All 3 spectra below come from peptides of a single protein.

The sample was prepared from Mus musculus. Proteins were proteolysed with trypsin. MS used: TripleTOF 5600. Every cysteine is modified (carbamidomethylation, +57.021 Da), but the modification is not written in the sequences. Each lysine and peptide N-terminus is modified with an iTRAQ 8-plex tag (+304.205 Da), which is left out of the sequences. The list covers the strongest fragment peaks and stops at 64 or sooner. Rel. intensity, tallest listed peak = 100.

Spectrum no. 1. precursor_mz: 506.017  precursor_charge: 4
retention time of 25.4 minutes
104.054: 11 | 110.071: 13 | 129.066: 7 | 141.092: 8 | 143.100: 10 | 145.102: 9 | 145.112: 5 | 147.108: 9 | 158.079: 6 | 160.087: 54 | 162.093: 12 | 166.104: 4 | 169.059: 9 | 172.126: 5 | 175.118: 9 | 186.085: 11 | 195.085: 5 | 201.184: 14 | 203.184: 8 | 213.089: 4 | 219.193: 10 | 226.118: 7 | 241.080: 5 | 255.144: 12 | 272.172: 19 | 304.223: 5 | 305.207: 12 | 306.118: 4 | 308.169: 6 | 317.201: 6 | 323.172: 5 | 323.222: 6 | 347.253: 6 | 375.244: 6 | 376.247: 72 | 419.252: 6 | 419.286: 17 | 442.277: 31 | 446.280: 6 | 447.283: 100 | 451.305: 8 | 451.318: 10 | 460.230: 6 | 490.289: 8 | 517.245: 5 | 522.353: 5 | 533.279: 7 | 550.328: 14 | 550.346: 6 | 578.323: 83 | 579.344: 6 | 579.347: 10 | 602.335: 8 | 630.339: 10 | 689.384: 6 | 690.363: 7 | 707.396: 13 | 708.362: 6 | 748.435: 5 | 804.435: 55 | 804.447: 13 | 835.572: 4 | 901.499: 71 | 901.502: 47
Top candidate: AAMLGQEDPPQHGLPR
Assignment confidence: secure
Interpreted peaks:
175.118,y1 +R
272.172,y2 +P
442.277,y4 +GL
579.344,y5 +H
707.396,y6 +Q
804.447,y7 +P
901.502,y8 +P
376.247,b1 +A
447.283,b2 +A
578.323,b3 +M
748.435,b5 +LG
255.144,y2-NH3
690.363,y6-NH3
419.286,a2
550.328,a3
213.089,internal DP
226.118,internal PQ
323.172,internal PPQ
460.230,internal PPQH
630.339,internal PPQHGL
104.054,immonium M
110.071,immonium H

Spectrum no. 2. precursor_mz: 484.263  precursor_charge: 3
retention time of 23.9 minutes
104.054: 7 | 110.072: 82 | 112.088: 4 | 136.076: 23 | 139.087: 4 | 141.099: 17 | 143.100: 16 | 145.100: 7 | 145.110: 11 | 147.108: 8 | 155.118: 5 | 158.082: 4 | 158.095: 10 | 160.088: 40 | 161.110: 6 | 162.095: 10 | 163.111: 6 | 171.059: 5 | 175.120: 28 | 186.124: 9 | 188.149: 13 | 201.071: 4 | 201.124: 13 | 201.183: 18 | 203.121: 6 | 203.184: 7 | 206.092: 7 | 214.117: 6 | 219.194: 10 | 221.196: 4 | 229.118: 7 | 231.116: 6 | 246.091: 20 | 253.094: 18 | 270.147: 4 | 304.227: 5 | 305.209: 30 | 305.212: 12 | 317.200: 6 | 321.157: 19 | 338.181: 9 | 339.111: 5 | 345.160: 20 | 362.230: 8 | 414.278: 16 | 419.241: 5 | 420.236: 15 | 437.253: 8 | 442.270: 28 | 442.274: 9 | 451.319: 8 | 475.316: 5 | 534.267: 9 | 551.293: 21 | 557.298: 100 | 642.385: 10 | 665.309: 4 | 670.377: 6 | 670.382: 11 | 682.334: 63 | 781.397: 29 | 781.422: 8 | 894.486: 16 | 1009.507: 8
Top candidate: HDLVMNVYR
Assignment confidence: secure
Interpreted peaks:
175.120,y1 +R
338.181,y2 +Y
437.253,y3 +V
551.293,y4 +N
682.334,y5 +M
781.397,y6 +V
894.486,y7 +L
1009.507,y8 +D
442.270,b1 +H
557.298,b2 +D
670.382,b3 +L
158.095,y1-NH3
321.157,y2-NH3
419.241,y3-H2O
534.267,y4-NH3
665.309,y5-NH3
270.147,b2-H2O^2+
414.278,a1
642.385,a3
186.124,internal NV-CO
201.124,internal DL-CO
203.121,internal VM-CO
214.117,internal NV
229.118,internal DL
231.116,internal VM
246.091,internal MN
345.160,internal VMN
104.054,immonium M
110.072,immonium H
112.088,immonium R-NH3
136.076,immonium Y
305.212,tag ion

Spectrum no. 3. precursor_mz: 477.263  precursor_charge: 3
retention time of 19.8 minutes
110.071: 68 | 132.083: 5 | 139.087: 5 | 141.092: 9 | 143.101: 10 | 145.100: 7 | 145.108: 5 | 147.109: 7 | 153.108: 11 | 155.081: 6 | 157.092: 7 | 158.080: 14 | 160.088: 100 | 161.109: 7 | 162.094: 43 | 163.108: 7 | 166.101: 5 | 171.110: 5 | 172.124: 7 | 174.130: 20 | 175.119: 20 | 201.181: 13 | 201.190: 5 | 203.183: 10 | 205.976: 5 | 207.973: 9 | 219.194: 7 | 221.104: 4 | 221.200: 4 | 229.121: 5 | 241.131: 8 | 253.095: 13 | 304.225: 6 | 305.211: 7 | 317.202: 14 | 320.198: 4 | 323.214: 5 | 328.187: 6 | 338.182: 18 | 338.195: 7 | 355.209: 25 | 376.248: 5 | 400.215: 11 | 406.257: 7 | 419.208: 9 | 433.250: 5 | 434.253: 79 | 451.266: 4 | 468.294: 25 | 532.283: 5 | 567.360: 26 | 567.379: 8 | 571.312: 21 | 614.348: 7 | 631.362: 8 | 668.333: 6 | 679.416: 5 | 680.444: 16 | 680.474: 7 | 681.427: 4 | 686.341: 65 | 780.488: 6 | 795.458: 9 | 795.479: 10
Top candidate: EHDLVLPM[Oxidation]R
Assignment confidence: secure
Interpreted peaks:
175.119,y1 +R
419.208,y3 +PM[Oxidation]
532.283,y4 +L
631.362,y5 +V
434.253,b1 +E
571.312,b2 +H
686.341,b3 +D
400.215,b4^2+ +L
355.209,y3-CH4SO
468.294,y4-CH4SO
567.360,y5-CH4SO
680.444,y6-CH4SO
668.333,b3-H2O
406.257,a1
328.187,internal DLV
110.071,immonium H
305.211,tag ion

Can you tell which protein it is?
Fatty acid synthase (Fasn, P19096).